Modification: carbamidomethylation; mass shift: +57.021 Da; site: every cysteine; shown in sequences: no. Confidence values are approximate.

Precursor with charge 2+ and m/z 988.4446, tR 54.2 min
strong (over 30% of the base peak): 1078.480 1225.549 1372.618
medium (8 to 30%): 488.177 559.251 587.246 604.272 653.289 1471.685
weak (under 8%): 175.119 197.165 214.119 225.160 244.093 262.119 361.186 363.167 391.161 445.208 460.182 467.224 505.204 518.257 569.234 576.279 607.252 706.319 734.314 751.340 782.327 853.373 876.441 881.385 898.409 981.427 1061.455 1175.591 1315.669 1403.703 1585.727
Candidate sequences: {"GGEFNVFFPQAEGEYER": "99%"}
Modified residues: none; Elemental formula: C90H122N22O29; Precursor mass error: -0.1 ppm; Backbone bonds with an ion: 12 of 16; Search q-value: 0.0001; Protein: Slr0695 protein (slr0695, P72967); Organism: Synechocystis sp.; Order not shown by the fragments: G1-E3, G13-E14, Y15-E16
Assigned peaks: y(1) 175.119 | internal NV 214.119 | b(3) 244.093 | internal FN 262.119 | internal FNV 361.186 | a(4) 363.167 | b(4) 391.161 | y(3) 467.224 | b(5)-NH3 488.177 | b(5) 505.204 | a(6) 576.279 | b(6)-NH3 587.246 | b(6) 604.272 | y(5) 653.289 | b(7)-NH3 734.314 | b(7) 751.340 | y(6) 782.327 | y(7) 853.373 | b(8)-NH3 881.385 | b(8) 898.409 | y(8) 981.427 | y(9)-NH3 1061.455 | y(9) 1078.480 | y(10) 1225.549 | y(11) 1372.618 | y(12) 1471.685 | y(13) 1585.727

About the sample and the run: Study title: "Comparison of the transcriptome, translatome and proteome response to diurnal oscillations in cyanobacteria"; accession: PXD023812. The sample was taken from Synechocystis sp. PCC 6803 substr. GT-I. Experimental condition: strain: PCC 6803 substrain GT-I; material: cells; medium: BG-11; setting: turbidostat photobioreactor, artificial day-night light regime, 7% CO2. Proteins were digested with trypsin. MS2 spectra: HCD, acquired on Q Exactive HF.